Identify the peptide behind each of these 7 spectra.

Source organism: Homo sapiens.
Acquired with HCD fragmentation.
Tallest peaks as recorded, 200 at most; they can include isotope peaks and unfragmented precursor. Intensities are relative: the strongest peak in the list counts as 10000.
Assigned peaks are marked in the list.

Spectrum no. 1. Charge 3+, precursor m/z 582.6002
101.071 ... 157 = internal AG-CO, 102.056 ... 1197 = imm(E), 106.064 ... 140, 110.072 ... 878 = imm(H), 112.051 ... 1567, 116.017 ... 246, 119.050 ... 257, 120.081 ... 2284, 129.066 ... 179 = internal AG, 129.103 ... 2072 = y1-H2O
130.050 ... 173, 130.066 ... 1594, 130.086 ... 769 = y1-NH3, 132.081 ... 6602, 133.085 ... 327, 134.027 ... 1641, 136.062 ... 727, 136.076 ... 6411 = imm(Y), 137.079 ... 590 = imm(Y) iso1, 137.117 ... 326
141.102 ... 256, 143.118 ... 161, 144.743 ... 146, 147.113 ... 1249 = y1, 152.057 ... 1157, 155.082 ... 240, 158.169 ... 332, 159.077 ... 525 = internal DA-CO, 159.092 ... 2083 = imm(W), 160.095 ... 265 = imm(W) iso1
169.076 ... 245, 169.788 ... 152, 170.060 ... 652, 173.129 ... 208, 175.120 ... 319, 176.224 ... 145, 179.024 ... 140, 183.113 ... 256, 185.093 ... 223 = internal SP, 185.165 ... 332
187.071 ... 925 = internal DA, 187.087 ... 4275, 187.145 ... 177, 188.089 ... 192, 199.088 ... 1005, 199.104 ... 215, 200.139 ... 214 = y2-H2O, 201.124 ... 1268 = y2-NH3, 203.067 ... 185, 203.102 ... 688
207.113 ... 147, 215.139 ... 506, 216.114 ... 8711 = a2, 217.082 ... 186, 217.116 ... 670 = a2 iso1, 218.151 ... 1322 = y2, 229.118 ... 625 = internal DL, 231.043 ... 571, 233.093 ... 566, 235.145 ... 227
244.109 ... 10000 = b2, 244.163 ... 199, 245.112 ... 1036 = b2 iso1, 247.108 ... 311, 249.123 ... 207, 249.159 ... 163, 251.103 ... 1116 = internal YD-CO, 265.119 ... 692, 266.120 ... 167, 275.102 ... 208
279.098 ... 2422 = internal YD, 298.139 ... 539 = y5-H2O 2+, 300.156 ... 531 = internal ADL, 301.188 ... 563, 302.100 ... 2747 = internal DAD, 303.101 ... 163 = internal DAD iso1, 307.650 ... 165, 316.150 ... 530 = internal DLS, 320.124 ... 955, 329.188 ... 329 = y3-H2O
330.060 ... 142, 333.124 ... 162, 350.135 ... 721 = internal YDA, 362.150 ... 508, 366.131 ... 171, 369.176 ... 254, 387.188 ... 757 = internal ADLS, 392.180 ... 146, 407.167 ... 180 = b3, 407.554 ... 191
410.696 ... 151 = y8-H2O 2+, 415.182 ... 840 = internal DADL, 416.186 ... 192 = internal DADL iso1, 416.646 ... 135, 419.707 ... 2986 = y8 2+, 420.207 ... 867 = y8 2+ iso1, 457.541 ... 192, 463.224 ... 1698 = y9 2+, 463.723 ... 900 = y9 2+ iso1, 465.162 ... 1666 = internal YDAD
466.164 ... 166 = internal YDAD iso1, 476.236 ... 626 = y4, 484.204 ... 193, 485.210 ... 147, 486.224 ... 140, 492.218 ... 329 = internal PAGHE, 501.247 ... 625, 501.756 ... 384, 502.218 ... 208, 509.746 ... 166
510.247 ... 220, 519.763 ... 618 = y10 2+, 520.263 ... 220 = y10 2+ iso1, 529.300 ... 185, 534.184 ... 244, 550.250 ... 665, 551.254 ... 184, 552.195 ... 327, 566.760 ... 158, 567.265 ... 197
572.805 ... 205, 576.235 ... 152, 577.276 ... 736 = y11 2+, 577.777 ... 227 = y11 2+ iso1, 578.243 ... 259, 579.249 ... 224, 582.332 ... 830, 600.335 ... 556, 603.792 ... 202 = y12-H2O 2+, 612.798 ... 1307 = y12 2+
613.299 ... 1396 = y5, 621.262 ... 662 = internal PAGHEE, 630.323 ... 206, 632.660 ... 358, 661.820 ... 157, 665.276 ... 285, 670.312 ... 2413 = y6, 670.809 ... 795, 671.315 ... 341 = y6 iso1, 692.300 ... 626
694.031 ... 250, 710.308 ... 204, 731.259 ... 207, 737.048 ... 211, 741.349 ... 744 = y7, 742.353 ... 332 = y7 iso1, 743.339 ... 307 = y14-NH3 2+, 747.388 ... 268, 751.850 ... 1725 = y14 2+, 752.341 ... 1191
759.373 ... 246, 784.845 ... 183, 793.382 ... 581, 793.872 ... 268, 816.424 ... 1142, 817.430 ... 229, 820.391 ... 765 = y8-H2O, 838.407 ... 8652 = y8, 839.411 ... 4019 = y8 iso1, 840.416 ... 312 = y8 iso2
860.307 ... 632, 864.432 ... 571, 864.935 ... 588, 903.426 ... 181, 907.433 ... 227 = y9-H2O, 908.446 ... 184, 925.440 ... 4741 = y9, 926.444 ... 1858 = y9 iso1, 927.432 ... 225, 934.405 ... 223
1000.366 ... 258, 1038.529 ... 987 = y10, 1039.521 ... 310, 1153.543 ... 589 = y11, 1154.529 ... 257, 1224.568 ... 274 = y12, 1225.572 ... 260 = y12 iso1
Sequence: GWYDADLSPAGHEEAK, near certain
Elemental formula: C77H108N20O27
Protein: Phosphoglycerate mutase 1 (PGAM1, P18669)
Location: 24-39

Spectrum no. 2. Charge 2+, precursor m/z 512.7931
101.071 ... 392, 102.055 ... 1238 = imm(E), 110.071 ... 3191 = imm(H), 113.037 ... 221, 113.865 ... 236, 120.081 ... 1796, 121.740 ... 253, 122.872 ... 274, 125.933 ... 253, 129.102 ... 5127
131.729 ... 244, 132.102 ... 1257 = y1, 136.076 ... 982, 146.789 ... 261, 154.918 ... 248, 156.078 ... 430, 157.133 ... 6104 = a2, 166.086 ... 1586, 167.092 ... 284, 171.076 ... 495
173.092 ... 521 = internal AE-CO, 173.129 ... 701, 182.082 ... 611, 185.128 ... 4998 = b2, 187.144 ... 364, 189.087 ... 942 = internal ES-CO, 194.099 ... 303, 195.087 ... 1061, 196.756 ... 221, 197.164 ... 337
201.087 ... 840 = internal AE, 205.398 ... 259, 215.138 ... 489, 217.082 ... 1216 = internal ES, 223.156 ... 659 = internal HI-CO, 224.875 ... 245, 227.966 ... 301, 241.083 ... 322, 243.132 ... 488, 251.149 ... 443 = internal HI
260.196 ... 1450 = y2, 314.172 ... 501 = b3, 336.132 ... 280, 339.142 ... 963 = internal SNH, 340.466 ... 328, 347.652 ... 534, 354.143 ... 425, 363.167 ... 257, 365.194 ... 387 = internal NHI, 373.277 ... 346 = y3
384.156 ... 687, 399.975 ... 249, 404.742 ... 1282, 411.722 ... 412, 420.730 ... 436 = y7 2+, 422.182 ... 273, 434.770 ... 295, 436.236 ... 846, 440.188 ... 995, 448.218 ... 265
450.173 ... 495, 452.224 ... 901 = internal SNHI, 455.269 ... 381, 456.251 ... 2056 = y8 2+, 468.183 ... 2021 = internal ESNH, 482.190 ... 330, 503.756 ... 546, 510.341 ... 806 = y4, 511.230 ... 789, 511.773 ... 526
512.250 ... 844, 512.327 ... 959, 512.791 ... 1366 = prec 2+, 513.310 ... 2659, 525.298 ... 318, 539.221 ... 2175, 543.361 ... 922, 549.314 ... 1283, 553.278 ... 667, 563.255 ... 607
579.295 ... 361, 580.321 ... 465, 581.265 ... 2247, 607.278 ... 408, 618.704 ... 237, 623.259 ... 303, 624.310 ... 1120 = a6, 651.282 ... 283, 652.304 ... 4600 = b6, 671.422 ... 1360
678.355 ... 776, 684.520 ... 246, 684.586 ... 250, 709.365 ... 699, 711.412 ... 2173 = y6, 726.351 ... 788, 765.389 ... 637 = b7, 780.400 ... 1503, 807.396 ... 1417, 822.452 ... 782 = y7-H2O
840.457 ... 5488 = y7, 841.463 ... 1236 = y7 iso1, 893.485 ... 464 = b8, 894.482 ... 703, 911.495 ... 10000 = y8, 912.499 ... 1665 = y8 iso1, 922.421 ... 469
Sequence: IAESNHIKL, near certain
Elemental formula: C45H77N13O14
Protein: Alpha-actinin-4 (ACTN4, O43707)
Location: 597-605

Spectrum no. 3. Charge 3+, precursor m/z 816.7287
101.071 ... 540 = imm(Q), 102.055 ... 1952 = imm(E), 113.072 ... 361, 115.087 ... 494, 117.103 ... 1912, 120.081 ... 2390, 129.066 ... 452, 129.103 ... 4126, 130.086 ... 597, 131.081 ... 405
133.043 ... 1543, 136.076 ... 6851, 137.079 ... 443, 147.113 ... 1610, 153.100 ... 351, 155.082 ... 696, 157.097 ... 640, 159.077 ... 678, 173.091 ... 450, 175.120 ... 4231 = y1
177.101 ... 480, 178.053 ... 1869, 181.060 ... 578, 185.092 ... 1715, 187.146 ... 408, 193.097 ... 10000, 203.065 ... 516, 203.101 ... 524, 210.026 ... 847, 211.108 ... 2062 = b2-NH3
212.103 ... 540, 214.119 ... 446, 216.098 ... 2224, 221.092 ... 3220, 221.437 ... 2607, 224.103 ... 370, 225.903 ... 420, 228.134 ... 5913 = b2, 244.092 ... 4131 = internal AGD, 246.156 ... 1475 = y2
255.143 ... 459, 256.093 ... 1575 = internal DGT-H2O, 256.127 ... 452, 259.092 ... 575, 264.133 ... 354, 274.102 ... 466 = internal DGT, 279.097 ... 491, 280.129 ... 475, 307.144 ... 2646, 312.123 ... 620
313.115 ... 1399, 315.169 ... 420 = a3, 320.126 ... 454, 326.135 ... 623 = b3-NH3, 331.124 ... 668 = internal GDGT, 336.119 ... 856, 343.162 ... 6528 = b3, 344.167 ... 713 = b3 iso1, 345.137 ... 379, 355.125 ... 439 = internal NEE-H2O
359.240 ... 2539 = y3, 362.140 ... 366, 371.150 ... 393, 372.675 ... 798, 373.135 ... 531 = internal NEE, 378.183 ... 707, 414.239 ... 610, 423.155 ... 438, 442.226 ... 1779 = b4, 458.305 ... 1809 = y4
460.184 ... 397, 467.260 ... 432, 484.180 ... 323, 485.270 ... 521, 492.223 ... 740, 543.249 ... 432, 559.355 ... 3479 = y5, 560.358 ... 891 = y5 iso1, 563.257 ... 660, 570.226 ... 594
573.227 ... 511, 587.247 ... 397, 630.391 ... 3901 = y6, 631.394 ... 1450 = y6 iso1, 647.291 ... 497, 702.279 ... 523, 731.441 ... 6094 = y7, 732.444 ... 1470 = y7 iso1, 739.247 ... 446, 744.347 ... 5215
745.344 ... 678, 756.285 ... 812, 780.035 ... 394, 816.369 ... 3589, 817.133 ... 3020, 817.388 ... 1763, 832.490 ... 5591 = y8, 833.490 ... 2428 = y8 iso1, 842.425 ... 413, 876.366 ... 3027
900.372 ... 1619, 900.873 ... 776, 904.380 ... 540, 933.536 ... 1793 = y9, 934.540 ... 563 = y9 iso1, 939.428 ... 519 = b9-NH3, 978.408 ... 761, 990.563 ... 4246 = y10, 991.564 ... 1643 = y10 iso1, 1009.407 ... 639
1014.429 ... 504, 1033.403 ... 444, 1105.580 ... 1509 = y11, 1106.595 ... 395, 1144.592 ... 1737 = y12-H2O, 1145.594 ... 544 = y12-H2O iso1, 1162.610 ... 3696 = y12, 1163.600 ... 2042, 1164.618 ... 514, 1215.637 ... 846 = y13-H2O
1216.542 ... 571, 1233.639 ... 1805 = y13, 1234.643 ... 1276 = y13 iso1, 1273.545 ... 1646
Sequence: VQDVANNTNEEAGDGTTTATVLAR selected as M+1, very likely
Elemental formula: C98H163N31O42
Protein: 60 kDa heat shock protein, mitochondrial (HSPD1, P10809)
Location: 98-121

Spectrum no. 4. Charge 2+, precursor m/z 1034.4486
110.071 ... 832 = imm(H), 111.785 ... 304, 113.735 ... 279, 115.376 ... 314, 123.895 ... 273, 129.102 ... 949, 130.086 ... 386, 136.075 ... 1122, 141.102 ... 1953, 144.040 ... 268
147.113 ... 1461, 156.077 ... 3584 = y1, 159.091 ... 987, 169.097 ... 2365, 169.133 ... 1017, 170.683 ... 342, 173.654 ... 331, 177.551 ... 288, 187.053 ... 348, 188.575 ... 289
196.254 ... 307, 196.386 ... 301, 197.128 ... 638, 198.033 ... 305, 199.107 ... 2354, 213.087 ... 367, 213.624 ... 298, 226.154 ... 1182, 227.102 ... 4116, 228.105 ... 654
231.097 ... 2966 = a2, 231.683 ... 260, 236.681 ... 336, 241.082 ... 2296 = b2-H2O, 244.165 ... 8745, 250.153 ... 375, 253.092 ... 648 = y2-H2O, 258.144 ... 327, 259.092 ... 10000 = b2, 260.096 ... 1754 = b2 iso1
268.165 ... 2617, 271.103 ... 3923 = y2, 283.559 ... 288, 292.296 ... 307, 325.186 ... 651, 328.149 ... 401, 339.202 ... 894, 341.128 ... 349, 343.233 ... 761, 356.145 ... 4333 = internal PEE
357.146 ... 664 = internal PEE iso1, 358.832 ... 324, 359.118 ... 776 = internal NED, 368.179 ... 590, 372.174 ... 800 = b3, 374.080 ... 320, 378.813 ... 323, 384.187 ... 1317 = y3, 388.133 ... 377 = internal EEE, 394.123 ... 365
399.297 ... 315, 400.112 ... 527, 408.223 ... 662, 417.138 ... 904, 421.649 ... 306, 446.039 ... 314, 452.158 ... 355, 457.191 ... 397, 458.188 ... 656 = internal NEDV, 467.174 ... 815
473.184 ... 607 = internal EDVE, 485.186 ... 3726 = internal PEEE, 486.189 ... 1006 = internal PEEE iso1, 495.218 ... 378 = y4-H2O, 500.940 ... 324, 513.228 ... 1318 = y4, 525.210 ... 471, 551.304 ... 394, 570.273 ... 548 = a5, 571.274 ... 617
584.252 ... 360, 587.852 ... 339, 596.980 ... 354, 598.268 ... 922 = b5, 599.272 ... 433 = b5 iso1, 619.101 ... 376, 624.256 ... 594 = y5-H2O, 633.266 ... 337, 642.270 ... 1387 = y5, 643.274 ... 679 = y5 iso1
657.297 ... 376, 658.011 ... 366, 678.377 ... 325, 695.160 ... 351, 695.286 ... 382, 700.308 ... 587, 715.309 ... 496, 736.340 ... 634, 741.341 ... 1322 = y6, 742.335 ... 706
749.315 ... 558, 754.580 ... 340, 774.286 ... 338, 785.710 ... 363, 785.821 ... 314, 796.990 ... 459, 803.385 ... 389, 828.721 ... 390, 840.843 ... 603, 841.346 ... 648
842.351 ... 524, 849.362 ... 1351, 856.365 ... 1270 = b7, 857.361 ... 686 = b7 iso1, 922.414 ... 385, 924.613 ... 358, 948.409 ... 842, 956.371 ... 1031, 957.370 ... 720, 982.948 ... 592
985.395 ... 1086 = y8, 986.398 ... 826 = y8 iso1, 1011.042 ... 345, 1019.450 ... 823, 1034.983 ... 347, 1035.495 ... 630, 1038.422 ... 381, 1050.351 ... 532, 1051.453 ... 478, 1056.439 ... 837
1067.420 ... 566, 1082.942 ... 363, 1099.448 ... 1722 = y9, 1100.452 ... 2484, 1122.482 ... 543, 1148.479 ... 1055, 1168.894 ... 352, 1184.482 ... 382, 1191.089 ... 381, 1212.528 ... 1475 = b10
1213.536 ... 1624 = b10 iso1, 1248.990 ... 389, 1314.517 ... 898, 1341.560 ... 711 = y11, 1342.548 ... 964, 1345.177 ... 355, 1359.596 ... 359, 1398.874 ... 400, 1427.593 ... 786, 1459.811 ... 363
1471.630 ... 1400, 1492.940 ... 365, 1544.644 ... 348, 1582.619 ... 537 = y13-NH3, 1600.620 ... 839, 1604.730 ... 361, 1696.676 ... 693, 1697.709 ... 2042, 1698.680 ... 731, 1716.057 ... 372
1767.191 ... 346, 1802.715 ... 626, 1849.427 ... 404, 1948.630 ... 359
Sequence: EEIPEEELNEDVEEIDH, near certain
Elemental formula: C86H130N20O39
Protein: Plasma membrane calcium-transporting ATPase 2 (ATP2B2, Q01814)
Location: 1102-1118

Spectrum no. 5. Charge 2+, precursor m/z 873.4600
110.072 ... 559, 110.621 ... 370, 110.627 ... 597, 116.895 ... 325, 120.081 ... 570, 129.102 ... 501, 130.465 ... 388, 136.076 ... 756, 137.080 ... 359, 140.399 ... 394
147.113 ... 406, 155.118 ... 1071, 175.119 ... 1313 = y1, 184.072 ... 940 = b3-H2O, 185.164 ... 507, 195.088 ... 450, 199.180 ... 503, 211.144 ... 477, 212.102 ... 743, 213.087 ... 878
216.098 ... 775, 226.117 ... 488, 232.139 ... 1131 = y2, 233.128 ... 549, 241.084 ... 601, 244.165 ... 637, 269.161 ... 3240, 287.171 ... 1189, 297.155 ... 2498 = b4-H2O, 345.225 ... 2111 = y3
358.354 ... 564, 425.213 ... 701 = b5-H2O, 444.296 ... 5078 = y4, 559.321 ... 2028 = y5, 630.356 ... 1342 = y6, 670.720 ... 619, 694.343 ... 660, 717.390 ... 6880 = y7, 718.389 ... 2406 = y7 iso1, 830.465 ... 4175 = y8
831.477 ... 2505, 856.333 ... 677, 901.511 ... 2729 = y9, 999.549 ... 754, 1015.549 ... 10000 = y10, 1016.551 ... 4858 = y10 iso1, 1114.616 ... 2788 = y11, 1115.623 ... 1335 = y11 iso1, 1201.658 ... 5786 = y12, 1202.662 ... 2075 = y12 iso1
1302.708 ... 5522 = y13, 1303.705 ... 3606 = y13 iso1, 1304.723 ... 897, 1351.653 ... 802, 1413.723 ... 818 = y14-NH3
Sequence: GGSIQTSVNALSADVLGR selected as M+1, very likely
Elemental formula: C72H125N23O27
Protein: T-complex protein 1 subunit eta (CCT7, Q99832)
Location: 327-344

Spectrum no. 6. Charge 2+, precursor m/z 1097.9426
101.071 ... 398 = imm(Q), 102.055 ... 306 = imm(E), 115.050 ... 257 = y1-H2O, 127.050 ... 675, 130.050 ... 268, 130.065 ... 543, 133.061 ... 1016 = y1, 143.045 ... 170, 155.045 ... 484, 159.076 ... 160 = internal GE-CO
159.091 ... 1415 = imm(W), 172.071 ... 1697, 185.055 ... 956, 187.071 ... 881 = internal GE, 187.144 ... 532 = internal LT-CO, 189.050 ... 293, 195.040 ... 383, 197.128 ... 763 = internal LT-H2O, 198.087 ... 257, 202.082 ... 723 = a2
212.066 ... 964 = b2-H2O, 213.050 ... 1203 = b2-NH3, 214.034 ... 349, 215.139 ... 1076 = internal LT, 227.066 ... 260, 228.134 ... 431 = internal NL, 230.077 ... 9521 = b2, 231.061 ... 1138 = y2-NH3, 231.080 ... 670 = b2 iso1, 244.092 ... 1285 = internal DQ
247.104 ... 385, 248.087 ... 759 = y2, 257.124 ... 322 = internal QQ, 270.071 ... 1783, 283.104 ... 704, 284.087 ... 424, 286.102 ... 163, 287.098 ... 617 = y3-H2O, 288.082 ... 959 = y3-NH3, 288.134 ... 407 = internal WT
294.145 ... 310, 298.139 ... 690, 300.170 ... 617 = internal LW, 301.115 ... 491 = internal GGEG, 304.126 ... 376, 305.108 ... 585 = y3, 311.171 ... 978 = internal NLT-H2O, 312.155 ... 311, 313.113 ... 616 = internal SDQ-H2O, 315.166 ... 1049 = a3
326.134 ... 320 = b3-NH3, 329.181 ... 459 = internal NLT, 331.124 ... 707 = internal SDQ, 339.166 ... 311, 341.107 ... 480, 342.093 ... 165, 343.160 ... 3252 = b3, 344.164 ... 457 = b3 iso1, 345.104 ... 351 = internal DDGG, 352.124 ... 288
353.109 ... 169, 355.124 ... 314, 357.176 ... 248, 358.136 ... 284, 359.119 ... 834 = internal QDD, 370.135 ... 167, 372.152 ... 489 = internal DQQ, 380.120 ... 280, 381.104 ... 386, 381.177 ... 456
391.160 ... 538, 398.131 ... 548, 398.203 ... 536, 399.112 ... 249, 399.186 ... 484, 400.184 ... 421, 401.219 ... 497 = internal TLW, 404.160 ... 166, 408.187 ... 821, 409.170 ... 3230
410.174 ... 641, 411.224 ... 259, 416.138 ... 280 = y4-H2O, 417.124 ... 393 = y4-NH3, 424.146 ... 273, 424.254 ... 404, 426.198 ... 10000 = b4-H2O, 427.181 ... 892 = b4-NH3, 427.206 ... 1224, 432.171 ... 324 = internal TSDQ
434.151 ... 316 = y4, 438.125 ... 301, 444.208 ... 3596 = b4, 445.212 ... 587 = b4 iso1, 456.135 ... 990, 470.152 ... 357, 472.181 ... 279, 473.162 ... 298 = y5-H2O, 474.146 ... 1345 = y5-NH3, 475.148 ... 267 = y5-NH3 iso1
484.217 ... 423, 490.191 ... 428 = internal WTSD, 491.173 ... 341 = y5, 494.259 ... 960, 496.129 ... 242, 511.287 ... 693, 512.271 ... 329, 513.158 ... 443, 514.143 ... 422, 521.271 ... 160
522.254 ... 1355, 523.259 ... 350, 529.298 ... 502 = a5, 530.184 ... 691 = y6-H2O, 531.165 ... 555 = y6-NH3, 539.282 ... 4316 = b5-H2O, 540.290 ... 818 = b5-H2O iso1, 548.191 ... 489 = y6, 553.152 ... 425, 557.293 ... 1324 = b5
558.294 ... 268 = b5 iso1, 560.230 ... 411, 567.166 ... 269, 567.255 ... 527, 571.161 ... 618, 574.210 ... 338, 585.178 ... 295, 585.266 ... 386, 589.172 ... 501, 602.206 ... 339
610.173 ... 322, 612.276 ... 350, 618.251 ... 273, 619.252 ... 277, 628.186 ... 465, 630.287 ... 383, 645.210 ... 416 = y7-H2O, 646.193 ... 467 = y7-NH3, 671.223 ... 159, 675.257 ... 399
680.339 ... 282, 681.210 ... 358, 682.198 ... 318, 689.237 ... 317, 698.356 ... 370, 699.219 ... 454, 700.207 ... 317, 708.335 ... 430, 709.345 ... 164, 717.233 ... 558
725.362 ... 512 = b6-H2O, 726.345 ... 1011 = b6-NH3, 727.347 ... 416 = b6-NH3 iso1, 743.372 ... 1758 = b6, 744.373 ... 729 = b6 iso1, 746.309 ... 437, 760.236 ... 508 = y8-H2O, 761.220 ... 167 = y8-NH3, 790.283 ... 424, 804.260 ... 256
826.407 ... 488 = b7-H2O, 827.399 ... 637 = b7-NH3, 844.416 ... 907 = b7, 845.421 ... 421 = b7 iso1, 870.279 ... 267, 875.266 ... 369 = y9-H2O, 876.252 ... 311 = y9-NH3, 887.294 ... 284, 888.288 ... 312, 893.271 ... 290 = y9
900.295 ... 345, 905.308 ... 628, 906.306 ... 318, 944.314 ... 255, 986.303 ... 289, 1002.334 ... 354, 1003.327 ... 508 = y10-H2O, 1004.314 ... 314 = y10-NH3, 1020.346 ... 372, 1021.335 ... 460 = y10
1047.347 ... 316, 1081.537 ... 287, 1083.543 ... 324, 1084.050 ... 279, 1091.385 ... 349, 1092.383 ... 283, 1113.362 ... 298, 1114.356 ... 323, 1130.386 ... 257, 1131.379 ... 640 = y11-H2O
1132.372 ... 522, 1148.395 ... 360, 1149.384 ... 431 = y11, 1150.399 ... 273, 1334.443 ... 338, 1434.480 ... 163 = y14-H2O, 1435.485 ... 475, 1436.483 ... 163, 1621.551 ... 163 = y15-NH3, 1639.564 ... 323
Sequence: DNLTLWTSDQQDDDGGEGN[+0.9840]N, near certain
Elemental formula: C87H127N25O42
Protein: 14-3-3 protein gamma (YWHAG, P61981)
Location: 228-247

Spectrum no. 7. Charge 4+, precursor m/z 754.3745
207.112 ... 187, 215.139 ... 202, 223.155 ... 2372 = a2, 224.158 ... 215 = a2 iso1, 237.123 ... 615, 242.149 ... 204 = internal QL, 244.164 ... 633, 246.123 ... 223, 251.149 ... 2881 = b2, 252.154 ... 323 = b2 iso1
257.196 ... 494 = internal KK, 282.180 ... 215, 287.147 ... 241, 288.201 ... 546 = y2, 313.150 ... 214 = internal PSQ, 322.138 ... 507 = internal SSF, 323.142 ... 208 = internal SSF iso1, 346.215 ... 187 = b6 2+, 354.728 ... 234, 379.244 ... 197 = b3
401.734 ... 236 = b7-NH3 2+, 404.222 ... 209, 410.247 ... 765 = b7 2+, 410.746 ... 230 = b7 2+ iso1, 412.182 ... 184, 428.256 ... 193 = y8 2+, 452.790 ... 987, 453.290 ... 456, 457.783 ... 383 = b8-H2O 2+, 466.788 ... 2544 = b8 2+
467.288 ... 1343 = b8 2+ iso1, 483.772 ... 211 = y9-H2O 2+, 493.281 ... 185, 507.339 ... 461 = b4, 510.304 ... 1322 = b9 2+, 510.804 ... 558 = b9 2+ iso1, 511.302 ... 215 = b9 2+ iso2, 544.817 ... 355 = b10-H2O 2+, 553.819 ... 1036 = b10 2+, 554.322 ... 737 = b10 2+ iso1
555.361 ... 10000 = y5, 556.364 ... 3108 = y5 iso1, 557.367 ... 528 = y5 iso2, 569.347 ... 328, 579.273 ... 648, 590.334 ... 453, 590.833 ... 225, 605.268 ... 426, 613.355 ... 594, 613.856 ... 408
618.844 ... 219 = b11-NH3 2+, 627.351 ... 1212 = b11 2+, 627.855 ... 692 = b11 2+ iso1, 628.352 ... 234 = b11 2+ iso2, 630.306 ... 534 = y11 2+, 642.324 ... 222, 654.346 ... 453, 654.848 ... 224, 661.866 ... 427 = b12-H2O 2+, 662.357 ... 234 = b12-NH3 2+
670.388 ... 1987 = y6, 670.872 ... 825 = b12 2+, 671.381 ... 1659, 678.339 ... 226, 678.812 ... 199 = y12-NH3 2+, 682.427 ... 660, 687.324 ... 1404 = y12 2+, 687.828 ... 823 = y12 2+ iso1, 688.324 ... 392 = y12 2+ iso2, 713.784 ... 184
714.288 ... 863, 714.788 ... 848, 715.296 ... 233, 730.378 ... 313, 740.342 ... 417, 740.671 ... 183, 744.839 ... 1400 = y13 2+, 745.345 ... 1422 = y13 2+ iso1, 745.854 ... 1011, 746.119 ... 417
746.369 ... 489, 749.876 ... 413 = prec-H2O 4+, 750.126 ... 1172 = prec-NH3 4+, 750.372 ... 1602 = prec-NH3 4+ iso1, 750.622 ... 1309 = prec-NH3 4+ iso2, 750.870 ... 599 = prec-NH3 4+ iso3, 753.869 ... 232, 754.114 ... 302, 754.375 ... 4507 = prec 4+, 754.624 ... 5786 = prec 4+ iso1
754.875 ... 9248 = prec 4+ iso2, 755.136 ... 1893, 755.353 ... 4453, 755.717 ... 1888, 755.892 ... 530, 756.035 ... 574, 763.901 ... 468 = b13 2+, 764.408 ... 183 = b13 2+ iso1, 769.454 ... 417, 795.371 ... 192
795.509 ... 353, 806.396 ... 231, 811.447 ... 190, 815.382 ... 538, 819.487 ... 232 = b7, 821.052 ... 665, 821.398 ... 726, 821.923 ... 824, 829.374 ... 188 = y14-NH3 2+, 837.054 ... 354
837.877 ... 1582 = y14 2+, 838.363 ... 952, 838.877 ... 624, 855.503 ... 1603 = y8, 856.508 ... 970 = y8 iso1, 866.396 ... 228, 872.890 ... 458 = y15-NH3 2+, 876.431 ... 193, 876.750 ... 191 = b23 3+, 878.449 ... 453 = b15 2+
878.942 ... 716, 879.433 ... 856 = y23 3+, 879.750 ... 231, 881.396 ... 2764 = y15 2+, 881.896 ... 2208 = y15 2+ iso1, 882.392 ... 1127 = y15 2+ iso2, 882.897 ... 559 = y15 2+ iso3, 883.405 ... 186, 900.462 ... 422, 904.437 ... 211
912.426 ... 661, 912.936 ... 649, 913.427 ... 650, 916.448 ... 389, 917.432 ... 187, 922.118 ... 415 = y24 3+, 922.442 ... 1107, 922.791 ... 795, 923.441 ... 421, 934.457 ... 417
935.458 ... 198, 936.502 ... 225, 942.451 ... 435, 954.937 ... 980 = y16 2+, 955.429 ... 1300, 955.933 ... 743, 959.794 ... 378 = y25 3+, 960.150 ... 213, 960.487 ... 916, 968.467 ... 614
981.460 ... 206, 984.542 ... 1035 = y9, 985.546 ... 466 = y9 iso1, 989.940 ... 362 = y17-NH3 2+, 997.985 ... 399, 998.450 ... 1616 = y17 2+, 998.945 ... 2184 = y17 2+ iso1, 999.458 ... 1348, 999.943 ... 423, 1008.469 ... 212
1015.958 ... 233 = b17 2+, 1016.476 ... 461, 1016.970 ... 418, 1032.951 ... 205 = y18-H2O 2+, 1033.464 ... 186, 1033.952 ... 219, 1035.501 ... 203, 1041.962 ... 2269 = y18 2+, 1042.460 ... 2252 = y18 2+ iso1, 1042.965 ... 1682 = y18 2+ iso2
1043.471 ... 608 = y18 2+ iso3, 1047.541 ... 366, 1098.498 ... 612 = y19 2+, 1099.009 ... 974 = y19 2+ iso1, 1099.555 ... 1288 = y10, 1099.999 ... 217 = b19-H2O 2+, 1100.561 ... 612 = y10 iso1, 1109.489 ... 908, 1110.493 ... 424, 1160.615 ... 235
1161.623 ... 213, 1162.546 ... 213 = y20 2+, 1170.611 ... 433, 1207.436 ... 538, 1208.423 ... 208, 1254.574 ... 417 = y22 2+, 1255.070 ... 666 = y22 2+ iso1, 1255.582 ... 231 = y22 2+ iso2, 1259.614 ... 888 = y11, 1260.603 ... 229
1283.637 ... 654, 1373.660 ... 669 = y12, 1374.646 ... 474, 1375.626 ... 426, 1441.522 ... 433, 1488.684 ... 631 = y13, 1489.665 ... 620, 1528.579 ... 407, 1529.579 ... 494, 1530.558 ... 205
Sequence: HLKKPSQLSSFSWDNC[+57.0215]DEGKDPAVIR, near certain
Elemental formula: C131H204N38O42S
Protein: Ganglioside GM2 activator (GM2A, P17900)
Location: 24-49